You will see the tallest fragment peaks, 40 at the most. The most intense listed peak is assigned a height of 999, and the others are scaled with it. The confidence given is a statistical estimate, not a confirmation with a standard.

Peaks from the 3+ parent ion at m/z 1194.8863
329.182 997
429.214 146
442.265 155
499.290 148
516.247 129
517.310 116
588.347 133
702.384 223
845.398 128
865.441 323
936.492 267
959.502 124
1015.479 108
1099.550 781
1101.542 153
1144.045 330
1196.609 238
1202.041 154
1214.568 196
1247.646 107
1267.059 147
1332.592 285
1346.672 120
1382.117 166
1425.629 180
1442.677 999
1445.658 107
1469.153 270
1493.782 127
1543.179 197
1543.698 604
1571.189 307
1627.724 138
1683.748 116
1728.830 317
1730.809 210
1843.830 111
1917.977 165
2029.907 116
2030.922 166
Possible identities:
1) SIQLGFSSVMMDGSLGEDGKTPMDYAYNVNVTR (prob. 99%)
Molecular formula: C153H240N40O53S3
Calculated monoisotopic mass: 3581.6477 Da
Mass error: -3.0 ppm
Bonds covered: 20 of 32
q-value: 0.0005
Neutral mass: 3581.637 Da
Explained peaks: 329.182 b3+, 442.265 b4+, 499.290 b5+, 588.347 y5+, 702.384 y6+, 865.441 y7+, 936.492 y8+, 1015.479 y18++, 1099.550 y9+, 1144.045 y21++, 1214.568 y10+, 1267.059 y23++, 1332.592 y24++, 1382.117 y25++, 1425.629 y26++, 1442.677 y12+, 1469.153 y27++, 1543.698 y13+, 1571.189 y29++, 1627.724 y30++, 1728.830 y15+, 1843.830 y16+, 2029.907 y18+, 2030.922 y18+ iso1

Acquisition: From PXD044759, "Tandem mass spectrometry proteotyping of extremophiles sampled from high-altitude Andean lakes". Conditions of this sample: organism: unclassified Chromatiaceae bacterium; strain: isolate SS13; material: cells. Enzyme: trypsin. Acquired on Q Exactive HF.